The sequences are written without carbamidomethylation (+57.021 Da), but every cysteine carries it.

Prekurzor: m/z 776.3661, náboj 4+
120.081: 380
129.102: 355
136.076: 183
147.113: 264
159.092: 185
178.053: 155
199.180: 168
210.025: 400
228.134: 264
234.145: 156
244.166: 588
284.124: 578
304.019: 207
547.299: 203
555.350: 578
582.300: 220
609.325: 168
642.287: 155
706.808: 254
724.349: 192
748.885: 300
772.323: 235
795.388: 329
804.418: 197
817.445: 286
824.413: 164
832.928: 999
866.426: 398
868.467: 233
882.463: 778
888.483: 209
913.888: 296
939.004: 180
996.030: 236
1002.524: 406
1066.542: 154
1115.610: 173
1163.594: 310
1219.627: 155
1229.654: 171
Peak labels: y_1 +K (147.113), y_2 +S (234.145), y_5 +FVE (609.325), y_6 +D (724.349), y_7 +A (795.388), y_8 +A (866.426), y_10 +SL (1066.542), y_11 +P (1163.594), y_11++ (582.300), b_11++ (642.287), b_12++ +E (706.808), b_13++ +M (772.323), b_16++ +PAD (913.888), y_1-H2O (129.102), int PAD (284.124), immonium F (120.081)
Proposed peptide: KSHCIAEVENDEMPADLPSLAADFVESK
Conf.: 90%
Modifications: only the fixed ones
Elemental formula: C132H208N34O48S2
Calculated mass: 3101.4322 Da
Mass error: +1.0 ppm
Intensity explained: 37%
Protein's organism: Homo sapiens
Observed mass: 3101.435 Da
Order not fixed by the main ion series: K1-D11, P14-D16, S19-L20, F24-E26

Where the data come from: The sample was obtained from Homo sapiens. The protease used was trypsin. Spectra were acquired by HCD fragmentation; the instrument was Q Exactive HF.